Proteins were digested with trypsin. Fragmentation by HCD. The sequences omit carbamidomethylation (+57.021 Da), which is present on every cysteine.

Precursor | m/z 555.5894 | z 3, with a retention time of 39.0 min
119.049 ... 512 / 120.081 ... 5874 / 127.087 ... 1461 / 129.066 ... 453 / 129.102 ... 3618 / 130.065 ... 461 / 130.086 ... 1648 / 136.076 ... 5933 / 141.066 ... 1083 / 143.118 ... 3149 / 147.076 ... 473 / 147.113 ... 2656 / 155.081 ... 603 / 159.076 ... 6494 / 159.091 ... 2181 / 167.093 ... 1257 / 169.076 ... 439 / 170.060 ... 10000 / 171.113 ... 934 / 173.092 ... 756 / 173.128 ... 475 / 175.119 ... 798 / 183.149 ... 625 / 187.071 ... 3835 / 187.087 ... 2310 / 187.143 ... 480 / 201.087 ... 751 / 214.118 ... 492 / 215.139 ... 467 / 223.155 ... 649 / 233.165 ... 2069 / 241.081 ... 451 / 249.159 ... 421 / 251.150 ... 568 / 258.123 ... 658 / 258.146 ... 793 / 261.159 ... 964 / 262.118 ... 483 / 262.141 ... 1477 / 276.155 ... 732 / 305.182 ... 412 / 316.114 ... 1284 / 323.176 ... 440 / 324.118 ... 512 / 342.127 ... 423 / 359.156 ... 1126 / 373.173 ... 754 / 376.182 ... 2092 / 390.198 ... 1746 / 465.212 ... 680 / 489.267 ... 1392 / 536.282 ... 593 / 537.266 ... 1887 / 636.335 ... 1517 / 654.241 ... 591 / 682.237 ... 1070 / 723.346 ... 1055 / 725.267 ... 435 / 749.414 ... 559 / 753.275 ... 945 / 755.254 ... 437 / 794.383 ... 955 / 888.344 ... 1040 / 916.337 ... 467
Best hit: SSQNNEAYLFINDK with a sodium ion in place of a proton (+21.982 Da); the site is not settled (strong)
Interpreted peaks:
136.076 → imm Y
120.081 → imm F
129.102 → y(1)-H2O
147.113 → y(1)
376.182 → y(3)
130.086 → y(1)-NH3
636.335 → y(5)
262.141 → y(2)
489.267 → y(4)
359.156 → y(3)-NH3
682.237 → b(6)
888.344 → a(8)
753.275 → b(7)
654.241 → a(6)
749.414 → y(6)
147.076 → a(2)
916.337 → b(8)